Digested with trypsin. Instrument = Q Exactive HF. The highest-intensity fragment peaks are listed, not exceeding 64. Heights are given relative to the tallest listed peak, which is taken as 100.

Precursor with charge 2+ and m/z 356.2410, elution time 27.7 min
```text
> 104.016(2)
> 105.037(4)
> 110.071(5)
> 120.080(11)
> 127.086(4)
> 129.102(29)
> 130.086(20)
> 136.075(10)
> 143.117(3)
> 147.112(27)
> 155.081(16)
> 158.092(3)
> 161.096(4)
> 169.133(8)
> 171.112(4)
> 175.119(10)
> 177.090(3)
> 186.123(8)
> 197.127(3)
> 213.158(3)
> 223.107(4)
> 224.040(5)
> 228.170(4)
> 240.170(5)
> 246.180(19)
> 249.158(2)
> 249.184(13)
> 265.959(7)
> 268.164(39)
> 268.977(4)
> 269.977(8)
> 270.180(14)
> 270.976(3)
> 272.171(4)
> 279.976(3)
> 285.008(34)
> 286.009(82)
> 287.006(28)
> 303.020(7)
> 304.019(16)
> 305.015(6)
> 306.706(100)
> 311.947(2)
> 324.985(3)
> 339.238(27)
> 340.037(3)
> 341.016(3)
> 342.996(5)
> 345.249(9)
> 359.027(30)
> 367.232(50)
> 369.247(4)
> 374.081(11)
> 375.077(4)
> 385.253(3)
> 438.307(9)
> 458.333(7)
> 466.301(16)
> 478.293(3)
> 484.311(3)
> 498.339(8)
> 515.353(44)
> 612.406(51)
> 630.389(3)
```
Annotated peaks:
mz,ion
127.086,int. PG-CO
129.102,y1-H2O
130.086,y1-NH3
143.117,int. GL-CO
147.112,y1
155.081,int. PG
169.133,a2
171.112,int. GL
197.127,b2
213.158,int. LV
228.170,y2-H2O
246.180,y2
268.164,int. PGL
270.180,int. GLV
306.706,y6++
339.238,a4
345.249,y3
367.232,b4
369.247,int. GLVV
438.307,a5
458.333,y4
466.301,b5
515.353,y5
612.406,y6
Putative peptide: VPGLVVK
Match probability: 99%
Other possibilities: none close
Modifications: none
Molecular formula: C34H62N8O8
Explained intensity: 58%
Cleavages seen: 6 of 6
Neutral mass: 710.467 Da
Order not fixed by the main ion series: none